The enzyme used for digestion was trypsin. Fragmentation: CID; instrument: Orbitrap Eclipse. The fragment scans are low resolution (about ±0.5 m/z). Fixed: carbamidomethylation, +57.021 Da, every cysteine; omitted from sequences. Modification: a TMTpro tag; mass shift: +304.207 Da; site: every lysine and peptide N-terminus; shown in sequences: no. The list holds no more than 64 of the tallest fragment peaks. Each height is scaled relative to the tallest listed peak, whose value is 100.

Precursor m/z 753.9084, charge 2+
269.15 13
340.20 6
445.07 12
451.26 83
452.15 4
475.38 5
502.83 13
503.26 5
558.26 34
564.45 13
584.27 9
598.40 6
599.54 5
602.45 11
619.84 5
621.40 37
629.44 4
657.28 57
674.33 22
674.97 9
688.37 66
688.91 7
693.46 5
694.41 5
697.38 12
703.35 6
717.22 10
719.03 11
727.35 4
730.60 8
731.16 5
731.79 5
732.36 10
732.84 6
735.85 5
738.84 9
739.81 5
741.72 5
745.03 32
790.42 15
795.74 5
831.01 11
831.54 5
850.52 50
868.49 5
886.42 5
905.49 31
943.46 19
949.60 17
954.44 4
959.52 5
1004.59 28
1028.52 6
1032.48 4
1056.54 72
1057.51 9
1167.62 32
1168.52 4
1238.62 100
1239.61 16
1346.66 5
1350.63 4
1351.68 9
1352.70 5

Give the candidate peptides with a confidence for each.
GISLDDVYAHL, probability 99%

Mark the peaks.
y2 at 269.15 | y3 at 340.20 | y4 at 503.26 | y5 at 602.45 | y6 at 717.22 | y9 at 1032.48 | b2 at 475.38 | b5 at 790.42 | b6 at 905.49 | b7 at 1004.59 | b8 at 1167.62 | b9 at 1238.62 | b10++ at 688.37 | y5-H2O at 584.27 | y10-H2O++ at 564.45 | prec-H2O++ at 745.03 | b8 M+1 at 1168.52 | b9 M+1 at 1239.61

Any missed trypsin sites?
None present.

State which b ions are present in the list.
b2, b5, b6, b7, b8, b9 and b10.